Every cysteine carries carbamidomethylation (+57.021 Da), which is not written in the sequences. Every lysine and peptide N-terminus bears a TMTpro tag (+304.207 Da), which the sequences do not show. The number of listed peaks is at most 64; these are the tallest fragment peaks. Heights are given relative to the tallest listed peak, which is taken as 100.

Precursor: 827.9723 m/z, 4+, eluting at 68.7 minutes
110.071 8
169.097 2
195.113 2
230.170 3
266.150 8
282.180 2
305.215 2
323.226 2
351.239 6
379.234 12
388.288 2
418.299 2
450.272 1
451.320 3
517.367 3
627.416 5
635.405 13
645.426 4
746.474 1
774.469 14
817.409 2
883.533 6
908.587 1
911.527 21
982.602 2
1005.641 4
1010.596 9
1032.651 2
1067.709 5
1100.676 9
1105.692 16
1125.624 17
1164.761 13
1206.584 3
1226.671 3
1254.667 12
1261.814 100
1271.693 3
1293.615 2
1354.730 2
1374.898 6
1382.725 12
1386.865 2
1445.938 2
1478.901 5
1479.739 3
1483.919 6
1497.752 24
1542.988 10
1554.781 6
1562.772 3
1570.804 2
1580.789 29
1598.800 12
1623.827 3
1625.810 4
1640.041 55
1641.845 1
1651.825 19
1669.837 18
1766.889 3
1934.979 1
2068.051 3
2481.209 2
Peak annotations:
451.32: y1 +K
635.41: y3 +PS
1067.71: y4 +K
1164.76: y5 +P
1261.81: y6 +P
1374.90: y7 +L
1445.94: y8 +A
1542.99: y9 +P
1640.04: y10 +P
418.30: b1 +L
517.37: b2 +V
645.43: b3 +Q
774.47: b4 +E
911.53: b5 +H
1010.60: b6 +V
1125.62: b7 +D
1254.67: b8 +E
1382.73: b9 +Q
1497.75: b10 +D
1598.80: b11 +T
1669.84: b12 +A
1766.89: b13 +P
1934.98: b15 +PA
627.42: b3-H2O
1479.74: b10-H2O
1580.79: b11-H2O
1651.83: b12-H2O
746.47: a4
883.53: a5
982.60: a6
1226.67: a8
1354.73: a9
1570.80: a11
1641.85: a12
169.10: internal-AP
195.11: internal-PP
266.15: internal-APP
282.18: internal-PAL
379.23: internal-PPAL
908.59: internal-PALPPK
110.07: immonium H
305.22: cleaved tag
Suggested sequence: LVQEHVDEQDTAPPALPPKPSK - 99%
Modifications: only the fixed ones | Monoisotopic mass: 3307.8598 Da | Source protein: Phosphatidylinositol 3-kinase regulatory subunit beta (Pik3r2, Q63788) | Stretches of unproven order: P20-S21

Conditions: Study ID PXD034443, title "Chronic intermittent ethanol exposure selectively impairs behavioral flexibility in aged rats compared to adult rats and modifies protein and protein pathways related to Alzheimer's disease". Source species: Rattus norvegicus. Recorded for this sample: material: hippocampus; time: young adult (8 weeks old at start); tmt mix: ethanol gavage and water gavage rats; fraction: 3. The peptides result from digestion with trypsin. The data come from Q Exactive HF.